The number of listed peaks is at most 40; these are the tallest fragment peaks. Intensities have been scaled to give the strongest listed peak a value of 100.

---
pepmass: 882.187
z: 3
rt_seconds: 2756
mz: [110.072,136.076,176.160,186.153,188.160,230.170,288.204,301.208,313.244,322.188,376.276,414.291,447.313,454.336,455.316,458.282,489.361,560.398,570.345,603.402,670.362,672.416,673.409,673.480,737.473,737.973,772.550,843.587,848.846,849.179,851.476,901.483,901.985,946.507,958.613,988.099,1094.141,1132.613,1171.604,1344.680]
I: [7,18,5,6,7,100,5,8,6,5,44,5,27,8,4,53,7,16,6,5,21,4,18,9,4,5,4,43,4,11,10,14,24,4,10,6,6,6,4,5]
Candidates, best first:
1. (+229.16)-K(+100.02)PDSVSVETGK(+229.16)DAVILAK(+229.16), probability 0.90
Mods: a TMT 6/10/11-plex tag on the N-terminus, succinylation on K1, a TMT 6/10/11-plex tag on K11 and a TMT 6/10/11-plex tag on K18
Matched intensity: 70%
Taxon: Mus musculus
Measured neutral mass: 2643.539 Da
Order not fixed by the main ion series: P2-D3, S4-E8, T9-K11
Identified fragments:
376.28 y1
447.31 y2
560.40 y3
673.48 y4
772.55 y5
843.59 y6
958.61 y7
737.47 y10(2+)
988.10 y15(2+)
1094.14 y17(2+)
458.28 b1
670.36 b3
1171.60 b8
901.48 b12(2+)
230.17 tag ion
737.97 y10(2+) 13C
901.99 b12(2+) 13C

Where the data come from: The sample under study is from Mus musculus. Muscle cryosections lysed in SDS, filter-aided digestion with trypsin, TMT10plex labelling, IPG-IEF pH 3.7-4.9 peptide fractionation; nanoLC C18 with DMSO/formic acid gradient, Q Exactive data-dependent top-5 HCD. Conditions of this sample: strain: C57BL/6 background; material: tibialis anterior muscle; health: mixed: healthy and Duchenne muscular dystrophy models; time: 80 weeks of age; multiplexed genotypes: wild type, mdx, mdx52 (3 mice each); fraction: IEF fraction 29. Proteins were proteolysed with trypsin. Peptides were fragmented with HCD and the spectra were recorded on Q Exactive.